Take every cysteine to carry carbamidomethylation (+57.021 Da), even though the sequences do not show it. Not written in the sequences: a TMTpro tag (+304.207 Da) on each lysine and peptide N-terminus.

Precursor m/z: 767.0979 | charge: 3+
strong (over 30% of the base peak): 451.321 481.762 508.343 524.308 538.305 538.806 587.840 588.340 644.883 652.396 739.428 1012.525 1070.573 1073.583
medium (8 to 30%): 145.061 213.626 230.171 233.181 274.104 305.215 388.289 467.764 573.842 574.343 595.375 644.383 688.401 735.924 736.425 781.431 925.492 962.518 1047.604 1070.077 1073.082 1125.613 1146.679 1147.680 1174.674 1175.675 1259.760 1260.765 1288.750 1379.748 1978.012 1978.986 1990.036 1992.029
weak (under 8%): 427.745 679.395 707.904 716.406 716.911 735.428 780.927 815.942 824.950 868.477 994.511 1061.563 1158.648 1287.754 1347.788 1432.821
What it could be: {"RVNQCIVISGESGSGK": "near certain"}
PTMs: only the fixed ones | Error: +4.7 ppm | Share of listed intensity explained: 54% | Bond coverage: 11 of 15 | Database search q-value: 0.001 | Source protein: Unconventional myosin-IXb (MYO9B, Q13459) | Position in protein: 230-245 | Species: Homo sapiens | Order not shown by the fragments: R1-C5
Peak assignments: 587.840 b7++, 538.806 b6++ M+1, 538.305 b6++, 739.428 y5, 508.343 y2, 481.762 b5++, 1012.525 y8, 451.321 y1, 652.396 y4, 925.492 y7, 595.375 y3, 1175.675 b7 M+1, 1174.674 b7, 644.383 b8++, 1147.680 a7 M+1, 305.215 tag ion, 1125.613 y9, 1146.679 a7, 274.104 internal SGE, 1259.760 a8, 145.061 internal SG, 962.518 b5, 868.477 y6, 1287.754 b8, 780.927 b11++, 716.911 b10++ M+1, 994.511 y8-H2O, 716.406 b10++

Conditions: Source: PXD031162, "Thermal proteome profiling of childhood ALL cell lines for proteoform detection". Species sampled: Homo sapiens. Sample conditions: material: cells; health: childhood B cell precursor acute lymphoblastic leukemia; extract: soluble protein after heat treatment; fraction: 56. Proteins were subjected to digestion with trypsin. Mass spectrometer Q Exactive HF, fragmentation HCD.